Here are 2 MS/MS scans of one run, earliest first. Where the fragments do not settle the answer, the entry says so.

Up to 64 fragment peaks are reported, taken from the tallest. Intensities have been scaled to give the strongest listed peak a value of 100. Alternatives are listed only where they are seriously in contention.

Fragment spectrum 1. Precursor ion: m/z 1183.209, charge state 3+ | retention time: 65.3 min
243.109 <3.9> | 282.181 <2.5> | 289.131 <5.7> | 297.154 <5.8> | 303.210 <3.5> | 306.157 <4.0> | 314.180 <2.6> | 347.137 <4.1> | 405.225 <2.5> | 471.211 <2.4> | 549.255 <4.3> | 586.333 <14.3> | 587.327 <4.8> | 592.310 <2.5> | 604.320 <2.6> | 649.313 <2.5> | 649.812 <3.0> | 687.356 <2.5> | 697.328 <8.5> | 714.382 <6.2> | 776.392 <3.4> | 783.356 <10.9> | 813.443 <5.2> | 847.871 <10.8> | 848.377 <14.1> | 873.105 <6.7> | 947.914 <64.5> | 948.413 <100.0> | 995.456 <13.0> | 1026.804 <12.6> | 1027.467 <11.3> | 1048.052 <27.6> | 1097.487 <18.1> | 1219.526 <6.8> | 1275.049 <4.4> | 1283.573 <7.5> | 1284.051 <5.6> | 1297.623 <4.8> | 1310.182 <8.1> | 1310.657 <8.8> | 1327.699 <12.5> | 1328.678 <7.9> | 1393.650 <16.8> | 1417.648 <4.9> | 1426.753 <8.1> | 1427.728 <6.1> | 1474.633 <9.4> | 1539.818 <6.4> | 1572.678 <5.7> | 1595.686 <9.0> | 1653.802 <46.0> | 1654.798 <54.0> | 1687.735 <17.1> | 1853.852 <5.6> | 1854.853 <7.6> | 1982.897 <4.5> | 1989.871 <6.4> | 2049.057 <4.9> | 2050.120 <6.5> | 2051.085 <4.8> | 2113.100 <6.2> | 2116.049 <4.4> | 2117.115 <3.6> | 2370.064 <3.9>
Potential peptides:
* ANGVEINREQWIQDAEECDRAGS[Dehydrated]VATCQAVM[Oxidation]R	0.15
* ANGVEINREQWIQDAEECD[Dehydrated]RAGSVATCQAVM[Oxidation]R	0.10
* ANGVEINREQWIQDAEECDRAGSVAT[Dehydrated]CQAVM[Oxidation]R	0.10
Fragment matches, taking the likeliest candidate: y15^2+ = 783.356 | y16^2+ = 847.871 | y18^2+ = 947.914 | b3 = 243.109 | b5 = 471.211 | b11 = 1297.623 | b11^2+ = 649.313 | b14 = 1653.802 | b16 = 1853.852 | b17 = 1982.897 | internal AGS[Dehydrated]V = 297.154 | b11^2+ isotope = 649.812 | y16^2+ isotope = 848.377 | y18^2+ isotope = 948.413 | b14 isotope = 1654.798 | b16 isotope = 1854.853

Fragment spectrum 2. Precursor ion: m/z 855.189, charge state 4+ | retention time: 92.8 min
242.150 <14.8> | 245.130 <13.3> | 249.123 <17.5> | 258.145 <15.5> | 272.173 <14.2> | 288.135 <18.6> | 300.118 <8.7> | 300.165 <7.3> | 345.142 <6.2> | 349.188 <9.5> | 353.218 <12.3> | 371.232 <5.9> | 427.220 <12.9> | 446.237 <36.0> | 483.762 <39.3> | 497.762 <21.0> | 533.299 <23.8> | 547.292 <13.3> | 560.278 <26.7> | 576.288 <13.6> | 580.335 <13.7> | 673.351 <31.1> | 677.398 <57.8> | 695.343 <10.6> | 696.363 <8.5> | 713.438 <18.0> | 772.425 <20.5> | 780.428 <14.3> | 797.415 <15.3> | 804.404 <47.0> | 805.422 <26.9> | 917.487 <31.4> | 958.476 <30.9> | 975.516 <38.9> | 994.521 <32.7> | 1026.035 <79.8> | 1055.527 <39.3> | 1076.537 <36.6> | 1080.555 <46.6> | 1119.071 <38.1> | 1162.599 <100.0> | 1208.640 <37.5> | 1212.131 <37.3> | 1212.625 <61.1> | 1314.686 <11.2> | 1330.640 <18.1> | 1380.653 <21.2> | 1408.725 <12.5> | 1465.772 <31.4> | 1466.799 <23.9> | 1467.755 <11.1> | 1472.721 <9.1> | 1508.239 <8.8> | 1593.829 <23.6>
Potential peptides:
* HDNKVTWLVSWTENIQGSIKYIMLNPSSR with an M+1 precursor	0.99
Chemical formula: C153H238N42O45S | Organism: Mus musculus
Fragment matches: y3 = 349.188 | y4 = 446.237 | y5 = 560.278 | y6 = 673.351 | y7 = 804.404 | y8 = 917.487 | y9 = 1080.555 | y10 = 1208.640 | y13 = 1465.772 | y14 = 1593.829 | y14^2+ = 797.415 | y17^2+ = 975.516 | y18^2+ = 1026.035 | y19^2+ = 1119.071 | y20^2+ = 1162.599 | y21^2+ = 1212.131 | b6 = 695.343 | b8 = 994.521 | b8^2+ = 497.762 | b9^2+ = 547.292 | b12 = 1467.755 | y12-NH3^2+ = 696.363 | b5-H2O = 576.288 | b9-NH3 = 1076.537 | internal IQ = 242.150 | internal IM = 245.130 | internal GSI = 258.145 | internal TW = 288.135 | internal TEN = 345.142 | y21^2+ isotope = 1212.625

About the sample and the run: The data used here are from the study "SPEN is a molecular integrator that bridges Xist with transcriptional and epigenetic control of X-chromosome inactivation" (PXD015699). Source organism: Mus musculus. Sample details: material: nuclear extract; extract: GFP-trap immunoprecipitate. Digestion enzyme: trypsin. Note that the data were acquired on Q Exactive HF-X with HCD fragmentation.